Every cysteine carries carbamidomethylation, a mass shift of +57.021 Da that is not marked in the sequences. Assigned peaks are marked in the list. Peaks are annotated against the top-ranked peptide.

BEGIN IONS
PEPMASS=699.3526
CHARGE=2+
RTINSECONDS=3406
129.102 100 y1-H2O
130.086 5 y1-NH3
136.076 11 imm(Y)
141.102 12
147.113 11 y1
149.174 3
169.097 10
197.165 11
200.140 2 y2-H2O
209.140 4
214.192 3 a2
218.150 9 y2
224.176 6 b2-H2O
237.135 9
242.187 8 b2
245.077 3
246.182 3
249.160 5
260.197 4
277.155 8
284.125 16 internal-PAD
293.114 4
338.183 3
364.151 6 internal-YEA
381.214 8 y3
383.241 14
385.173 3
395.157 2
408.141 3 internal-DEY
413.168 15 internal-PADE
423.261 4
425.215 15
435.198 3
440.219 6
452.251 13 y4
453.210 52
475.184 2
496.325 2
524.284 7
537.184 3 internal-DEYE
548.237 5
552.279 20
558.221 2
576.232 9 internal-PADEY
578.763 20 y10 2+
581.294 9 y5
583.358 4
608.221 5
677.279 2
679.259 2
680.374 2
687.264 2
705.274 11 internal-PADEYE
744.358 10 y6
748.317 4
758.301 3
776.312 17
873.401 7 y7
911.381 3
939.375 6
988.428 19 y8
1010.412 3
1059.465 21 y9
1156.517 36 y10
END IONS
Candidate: KIPADEYEAYAK (confident, 99%)
Modifications: none
Molecular formula: C64H96N14O21
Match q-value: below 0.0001
From protein: Metal-dependent carboxypeptidase (taq, D5RE17)
Protein positions: 92-103
Protein's organism: Fusobacterium nucleatum
Precursor neutral mass: 1396.691 Da

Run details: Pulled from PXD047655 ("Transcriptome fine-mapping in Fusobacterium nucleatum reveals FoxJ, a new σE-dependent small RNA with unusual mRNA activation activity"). Biological source: Fusobacterium nucleatum subsp. nucleatum ATCC 23726. Conditions of this sample: strain: ATCC 23726; material: cells; genome: NZ_CP028109.1. Protease used: trypsin. Instrument: Orbitrap Fusion (fragmentation by HCD).